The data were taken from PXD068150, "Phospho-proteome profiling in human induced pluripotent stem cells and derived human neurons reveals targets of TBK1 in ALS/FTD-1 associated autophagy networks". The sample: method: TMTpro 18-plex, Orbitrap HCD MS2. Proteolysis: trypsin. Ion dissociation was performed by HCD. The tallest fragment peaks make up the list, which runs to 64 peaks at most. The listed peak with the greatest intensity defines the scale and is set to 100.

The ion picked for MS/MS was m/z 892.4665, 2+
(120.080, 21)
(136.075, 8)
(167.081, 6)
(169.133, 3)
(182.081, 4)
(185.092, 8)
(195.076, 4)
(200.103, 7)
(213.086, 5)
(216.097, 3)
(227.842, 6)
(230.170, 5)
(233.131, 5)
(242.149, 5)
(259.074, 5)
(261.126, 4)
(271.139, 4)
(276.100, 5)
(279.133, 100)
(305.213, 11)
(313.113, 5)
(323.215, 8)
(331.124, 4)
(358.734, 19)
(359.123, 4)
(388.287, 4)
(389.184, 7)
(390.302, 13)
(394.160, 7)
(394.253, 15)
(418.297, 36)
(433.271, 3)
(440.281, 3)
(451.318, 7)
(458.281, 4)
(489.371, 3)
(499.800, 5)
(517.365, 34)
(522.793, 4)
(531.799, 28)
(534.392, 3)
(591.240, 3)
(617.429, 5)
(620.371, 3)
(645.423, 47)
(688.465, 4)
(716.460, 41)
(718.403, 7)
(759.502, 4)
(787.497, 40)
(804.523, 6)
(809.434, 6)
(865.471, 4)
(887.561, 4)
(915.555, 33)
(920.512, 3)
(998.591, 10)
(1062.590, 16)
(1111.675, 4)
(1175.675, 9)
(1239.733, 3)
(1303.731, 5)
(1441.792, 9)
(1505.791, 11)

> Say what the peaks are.
182.081 [y1 +Y] | 279.133 [y2 +P] | 394.160 [y3 +D] | 418.297 [b1 +[TMTpro]-L] | 517.365 [b2 +V] | 645.423 [b3 +Q] | 716.460 [b4 +A] | 787.497 [b5 +A] | 915.555 [b6 +Q] | 1062.590 [b7 +M[Oxidation]] | 1175.675 [b8 +L] | 1303.731 [b9 +Q] | 1505.791 [b11 +SD] | 591.240 [y5-H2O] | 998.591 [b7-CH4SO] | 1111.675 [b8-CH4SO] | 1239.733 [b9-CH4SO] | 1441.792 [b11-CH4SO] | 390.302 [a1] | 489.371 [a2] | 617.429 [a3] | 688.465 [a4] | 759.502 [a5] | 887.561 [a6] | 185.092 [DP-CO internal] | 200.103 [QA internal] | 213.086 [DP internal] | 216.097 [QS internal] | 233.131 [M[Oxidation]L-CO internal] | 242.149 [LQ internal] | 261.126 [M[Oxidation]L internal] | 271.139 [QAA internal] | 276.100 [QM[Oxidation] internal] | 313.113 [QSD-H2O internal] | 331.124 [QSD internal] | 389.184 [QM[Oxidation]L internal] | 136.075 [immonium Y] | 305.213 [whole tag]

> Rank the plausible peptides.
1) [TMTpro]-LVQAAQM[Oxidation]LQSDPY - 99%

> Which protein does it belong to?
Vinculin (VCL, P18206), residues 88 to 100.

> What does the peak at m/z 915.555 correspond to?
m/z 915.555 corresponds to b6, i.e. the first 6 residues (LVQAAQ), charge 1+.